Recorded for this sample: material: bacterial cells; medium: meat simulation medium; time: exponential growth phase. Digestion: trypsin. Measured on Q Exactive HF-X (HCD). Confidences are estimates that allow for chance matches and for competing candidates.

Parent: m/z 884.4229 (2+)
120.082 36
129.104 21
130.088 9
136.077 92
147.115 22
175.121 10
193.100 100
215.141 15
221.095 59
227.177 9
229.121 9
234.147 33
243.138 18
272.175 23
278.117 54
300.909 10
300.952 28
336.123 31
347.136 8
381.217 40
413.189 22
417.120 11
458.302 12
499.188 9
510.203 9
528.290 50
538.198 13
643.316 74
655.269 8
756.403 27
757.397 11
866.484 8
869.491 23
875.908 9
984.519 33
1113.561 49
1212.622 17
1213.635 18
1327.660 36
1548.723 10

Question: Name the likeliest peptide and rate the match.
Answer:
1) GYGYDVEDLLN(deam)FFSK, probability 0.99

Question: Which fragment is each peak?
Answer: y1 at 147.115, y2 at 234.147, y3 at 381.217, y4 at 528.290, y5 at 643.316, y6 at 756.403, y7 at 869.491, y8 at 984.519, y9 at 1113.561, y10 at 1212.622, y11 at 1327.660, b2 at 221.095, b3 at 278.117, y1-18 at 129.104, y1-17 at 130.088, b5-18 at 538.198, a2 at 193.100, precursor-17^2 at 875.908, internal LL at 227.177, internal VE at 229.121, internal GYD at 336.123, internal YGYD at 499.188, imm(F) at 120.082, imm(Y) at 136.077, y10 13C at 1213.635

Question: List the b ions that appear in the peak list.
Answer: b2 and b3.

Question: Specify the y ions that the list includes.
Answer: y1, y2, y3, y4, y5, y6, y7, y8, y9, y10 and y11.

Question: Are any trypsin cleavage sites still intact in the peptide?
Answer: None.

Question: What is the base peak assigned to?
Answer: At m/z 193.100 the ion is a2, which denotes the first 2 residues (GY), charge 1+, minus CO.